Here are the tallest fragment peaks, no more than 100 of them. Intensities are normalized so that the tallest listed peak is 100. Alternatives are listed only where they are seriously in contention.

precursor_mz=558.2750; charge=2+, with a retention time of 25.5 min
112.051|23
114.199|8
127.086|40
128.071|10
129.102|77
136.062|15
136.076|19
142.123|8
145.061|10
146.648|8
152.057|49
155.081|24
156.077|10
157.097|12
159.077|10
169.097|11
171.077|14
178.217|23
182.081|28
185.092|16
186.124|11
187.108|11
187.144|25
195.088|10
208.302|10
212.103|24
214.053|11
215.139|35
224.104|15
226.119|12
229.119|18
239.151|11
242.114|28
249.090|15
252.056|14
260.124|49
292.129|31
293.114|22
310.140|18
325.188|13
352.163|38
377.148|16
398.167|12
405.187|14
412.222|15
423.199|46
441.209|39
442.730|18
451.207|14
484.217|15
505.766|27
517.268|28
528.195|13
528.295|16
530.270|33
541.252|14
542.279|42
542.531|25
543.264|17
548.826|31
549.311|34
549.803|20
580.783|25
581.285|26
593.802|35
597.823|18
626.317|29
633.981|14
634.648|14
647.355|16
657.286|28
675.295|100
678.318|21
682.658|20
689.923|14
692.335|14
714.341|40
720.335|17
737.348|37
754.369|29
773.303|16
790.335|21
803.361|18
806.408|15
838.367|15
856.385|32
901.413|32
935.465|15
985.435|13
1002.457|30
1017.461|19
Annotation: 182.08 [y_1], 310.14 [y_2], 626.32 [y_5], 754.37 [y_6], 901.41 [y_7], 451.21 [y_7^2], 1002.46 [y_8], 215.14 [b_2], 678.32 [b_6], 806.41 [b_7], 292.13 [y_2-18], 293.11 [y_2-17], 737.35 [y_6-17], 985.44 [y_8-17], 187.14 [a_2], 136.08 [imm(Y)]
Candidate: ITM[Oxidation]QSTKQY, probability 99%
Modified residues: oxidation on M3; Elemental formula: C47H78N12O17S; Share of listed intensity explained: 19%; Backbone bonds with an ion: 7 of 8; Protein match: F-box/LRR-repeat protein 5 (FBXL5, Q9UKA1); Position in protein: 436-444; Protein's organism: Homo sapiens; Observed mass: 1114.535 Da; Stretches of unproven order: S5-T6

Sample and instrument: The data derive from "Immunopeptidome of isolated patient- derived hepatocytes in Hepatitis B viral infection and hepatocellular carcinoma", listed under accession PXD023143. This sample is of Homo sapiens origin. Experimental condition: extract: HLA-I bound peptides (immunoprecipitation). Digestion enzyme: none used. Mass spectrometer Orbitrap Fusion Lumos, fragmentation HCD.